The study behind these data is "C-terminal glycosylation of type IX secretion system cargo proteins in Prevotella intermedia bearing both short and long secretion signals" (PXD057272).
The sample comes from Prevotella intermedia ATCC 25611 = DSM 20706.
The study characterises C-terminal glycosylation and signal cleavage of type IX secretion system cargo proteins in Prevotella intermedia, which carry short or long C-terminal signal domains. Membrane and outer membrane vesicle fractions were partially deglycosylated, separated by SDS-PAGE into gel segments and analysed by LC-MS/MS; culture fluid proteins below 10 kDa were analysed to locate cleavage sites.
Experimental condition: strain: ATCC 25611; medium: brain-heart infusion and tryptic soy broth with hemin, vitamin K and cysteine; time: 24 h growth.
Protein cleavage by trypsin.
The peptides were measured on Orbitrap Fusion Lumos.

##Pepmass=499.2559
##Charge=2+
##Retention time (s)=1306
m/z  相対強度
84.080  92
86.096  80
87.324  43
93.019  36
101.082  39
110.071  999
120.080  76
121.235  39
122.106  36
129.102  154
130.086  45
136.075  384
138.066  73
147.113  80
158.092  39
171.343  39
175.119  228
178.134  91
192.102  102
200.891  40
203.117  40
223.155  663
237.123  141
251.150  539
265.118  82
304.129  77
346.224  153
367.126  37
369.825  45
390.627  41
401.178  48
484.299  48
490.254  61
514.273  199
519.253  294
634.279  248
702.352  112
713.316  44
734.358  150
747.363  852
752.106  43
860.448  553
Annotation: 110.071 = immonium H, 747.363 = y6, 223.155 = a2, 860.448 = y7, 251.150 = b2, 519.253 = y4, 634.279 = y5, 175.119 = y1, 346.224 = b3-H2O, 86.096 = immonium L/I, 490.254 = p-H2O²⁺, 401.178 = y3-NH3, 158.092 = y1-NH3
Best candidate: HLIDTNER (0.99)
Modifications: none; Chemical formula: C41H68N14O15; Calculated mass: 996.4989 Da; Explained intensity: 66%; Residues whose order the peaks leave open: T5-E7